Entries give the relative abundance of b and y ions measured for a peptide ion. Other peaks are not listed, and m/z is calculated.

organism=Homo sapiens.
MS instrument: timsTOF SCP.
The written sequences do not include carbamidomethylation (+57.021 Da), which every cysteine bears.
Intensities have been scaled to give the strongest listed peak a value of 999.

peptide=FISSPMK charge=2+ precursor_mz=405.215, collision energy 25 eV
278.153 301 y2
375.206 808 y3
462.238 351 y4
549.270 999 y5
662.354 442 y6
663.317 246 b6

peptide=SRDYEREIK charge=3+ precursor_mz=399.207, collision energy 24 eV
244.140 757 b2
359.167 371 b3
404.191 856 b6 2+
468.712 999 b7 2+
522.231 478 b4
525.254 435 b8 2+
545.341 742 y4
651.273 521 b5
837.446 585 y6

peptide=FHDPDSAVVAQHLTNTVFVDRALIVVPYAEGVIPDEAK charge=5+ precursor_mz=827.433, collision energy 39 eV
285.135 713 b2
400.162 477 b3
559.272 751 y5
644.825 662 y12 2+
672.356 763 y6
699.273 471 b6
771.425 541 y7
828.446 560 y8
867.416 490 b16 2+
1028.526 407 y10
1373.719 999 b25 2+

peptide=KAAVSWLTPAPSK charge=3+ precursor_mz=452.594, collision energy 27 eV
234.145 547 y2
300.671 518 y6 2+
331.198 551 y3
370.245 403 b4
402.235 798 y4
457.277 637 b5
499.287 670 y5
600.335 341 y6
643.356 999 b6
713.419 86 y7
756.440 86 b7
857.488 95 b8

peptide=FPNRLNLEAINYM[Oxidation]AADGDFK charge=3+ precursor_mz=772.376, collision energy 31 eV
294.181 390 y2
466.230 779 y4
492.767 822 b8 2+
517.218 969 y9 2+
528.285 652 b9 2+
574.240 597 y10 2+
581.257 451 y5
628.357 201 b5
630.782 579 y11 2+
641.849 505 b11 2+
652.294 402 y6
723.331 634 y7
723.380 463 b12 2+
730.822 938 y13 2+
742.399 445 b6
796.898 591 b13 2+
832.417 999 b14 2+
867.935 475 b15 2+
870.366 530 y8
984.526 378 b8
1011.473 463 b18 2+
1033.430 128 y9
1055.563 353 b9
1168.647 432 b10
1460.636 122 y13

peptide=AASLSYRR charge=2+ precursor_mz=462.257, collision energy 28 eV
494.283 733 y3
581.315 566 y4
694.399 744 y5
749.394 843 b7
781.432 389 y6
852.469 999 y7

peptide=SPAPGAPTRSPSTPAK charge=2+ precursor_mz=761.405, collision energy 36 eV
315.203 701 y3
353.182 624 b4
410.203 884 b5
416.250 807 y4
481.241 586 b6
578.293 586 b7
679.341 999 b8
687.367 596 y7
835.442 672 b9
843.468 298 y8
922.474 749 b10
1041.569 365 y10
1169.627 538 y12

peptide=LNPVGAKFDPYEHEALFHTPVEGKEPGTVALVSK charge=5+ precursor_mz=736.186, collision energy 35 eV
228.134 337 b2
325.187 387 b3
333.213 491 y3
414.242 354 b8 2+
424.255 308 b4
436.266 999 y9 2+
446.297 654 y4
481.277 154 b5
517.334 158 y5
552.314 296 b6
593.346 383 y12 2+
616.403 583 y6
657.867 458 y13 2+
707.401 529 y14 2+
717.451 387 y7
734.865 325 b13 2+
755.927 391 y15 2+
774.472 354 y8
806.451 346 y16 2+
834.904 216 b15 2+
871.525 462 y9
874.981 337 y17 2+
891.446 262 b16 2+
942.504 250 b9
964.981 370 b17 2+
1000.567 104 y10
1005.057 620 y19 2+
1084.034 304 b19 2+
1173.626 329 y22 2+
1314.726 296 y13

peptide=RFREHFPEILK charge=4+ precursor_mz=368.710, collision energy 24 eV
300.192 999 y5 2+
304.177 856 b2
363.693 785 b5 2+
373.281 187 y3
437.228 776 b6 2+
460.278 678 b3
550.275 767 b8 2+
589.320 571 b4
599.376 526 y5
970.501 80 b7